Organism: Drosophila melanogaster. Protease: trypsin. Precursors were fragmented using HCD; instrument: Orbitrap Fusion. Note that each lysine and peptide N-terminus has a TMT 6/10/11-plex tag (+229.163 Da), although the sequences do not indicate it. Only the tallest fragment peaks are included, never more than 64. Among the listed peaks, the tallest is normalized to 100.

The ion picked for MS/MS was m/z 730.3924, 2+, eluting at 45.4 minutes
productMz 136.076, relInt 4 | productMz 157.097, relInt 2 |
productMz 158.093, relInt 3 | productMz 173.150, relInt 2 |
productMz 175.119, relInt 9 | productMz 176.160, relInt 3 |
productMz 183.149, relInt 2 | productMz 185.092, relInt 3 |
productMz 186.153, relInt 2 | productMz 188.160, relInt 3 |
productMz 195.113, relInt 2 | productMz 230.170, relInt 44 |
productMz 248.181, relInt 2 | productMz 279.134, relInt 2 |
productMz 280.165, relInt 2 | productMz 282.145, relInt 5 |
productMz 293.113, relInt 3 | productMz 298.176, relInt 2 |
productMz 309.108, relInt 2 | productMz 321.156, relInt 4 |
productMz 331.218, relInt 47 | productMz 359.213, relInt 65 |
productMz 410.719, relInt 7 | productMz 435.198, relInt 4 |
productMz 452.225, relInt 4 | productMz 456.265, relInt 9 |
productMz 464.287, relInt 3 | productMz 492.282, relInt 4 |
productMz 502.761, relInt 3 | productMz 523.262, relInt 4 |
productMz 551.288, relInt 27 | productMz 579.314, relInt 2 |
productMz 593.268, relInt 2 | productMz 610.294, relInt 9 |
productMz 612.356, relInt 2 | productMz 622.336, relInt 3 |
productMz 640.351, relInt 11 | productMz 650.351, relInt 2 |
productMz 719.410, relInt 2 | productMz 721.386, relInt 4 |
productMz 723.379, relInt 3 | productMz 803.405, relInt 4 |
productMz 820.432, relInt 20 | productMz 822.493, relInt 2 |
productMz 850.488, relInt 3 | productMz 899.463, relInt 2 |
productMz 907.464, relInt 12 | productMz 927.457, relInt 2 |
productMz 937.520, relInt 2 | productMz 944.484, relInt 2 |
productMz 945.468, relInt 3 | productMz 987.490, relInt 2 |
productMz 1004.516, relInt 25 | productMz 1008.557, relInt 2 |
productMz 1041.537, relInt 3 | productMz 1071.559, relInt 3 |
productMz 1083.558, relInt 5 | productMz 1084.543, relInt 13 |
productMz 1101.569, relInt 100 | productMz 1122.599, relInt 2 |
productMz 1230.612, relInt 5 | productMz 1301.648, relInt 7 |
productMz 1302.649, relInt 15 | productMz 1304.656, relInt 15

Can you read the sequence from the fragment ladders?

Precursor neutral mass is 1458.770 Da (m/z 730.3924, charge state 2+).

y series, read from the C-terminus, beginning at water plus a proton (19.018):
y1 175.119: +156.101 = R
y 452.225: +277.106 = perhaps N + Y (order unknown)
y 523.262: +71.037 = A
y 610.294: +87.032 = S
y 723.379: +113.085 = L/I
y 820.432: +97.053 = P
y 907.464: +87.032 = S
y 1004.516: +97.052 = P
y 1101.569: +97.053 = P
From the end of the y ladder to the whole peptide (MH+): 358.21 = E with the terminal +229.16

b series (read from the N-terminus; start 1.007, a proton):
b1 359.213: +358.206 = E with the terminal +229.16
b2 456.265: +97.052 = P
b4 640.351: +184.086 = perhaps P + S (order unknown)
b6 850.488: +210.137 = perhaps L/I + P (order unknown)
b7 937.520: +87.032 = S
b8 1008.557: +71.037 = A
b 1122.599: +114.042 = maybe N, or G + G
Spacing between the final b ion and MH+ minus water: 319.17 = perhaps R + Y (order unknown)

Across the two ladders, b 1122.599 to the complement of y 175.119: 163.07 = Y

These singly charged ions give only part of the sequence: EPPSPLSA[114.042]YR. Each L may be isoleucine.

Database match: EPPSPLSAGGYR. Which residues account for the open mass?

114.042: GG, 114.043 by calculation
Its calculated mass is 1458.767 Da, and the precursor gives 1458.770.

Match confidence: very high, 99%
Peaks accounted for:
136.076,imm. Y
157.097,int. PS-CO
158.093,y1-NH3
175.119,y1
185.092,int. PS
195.113,int. PP
230.170,tag ion
280.165,int. SPL-H2O
282.145,int. PPS
298.176,int. SPL
321.156,y2-NH3
331.218,a1
359.213,b1
410.719,y8++
435.198,y4-NH3
452.225,y4
456.265,b2
492.282,int. PPSPL
502.761,y10++
523.262,y5
551.288,y11++
579.314,int. PPSPLS
593.268,y6-NH3
610.294,y6
612.356,a4
622.336,b4-H2O
640.351,b4
721.386,precursor-H2O++
723.379,y7
803.405,y8-NH3
820.432,y8
822.493,a6
850.488,b6
907.464,y9
937.520,b7
987.490,y10-NH3
1004.516,y10
1008.557,b8
1083.558,y11-H2O
1084.543,y11-NH3
1101.569,y11
1122.599,b10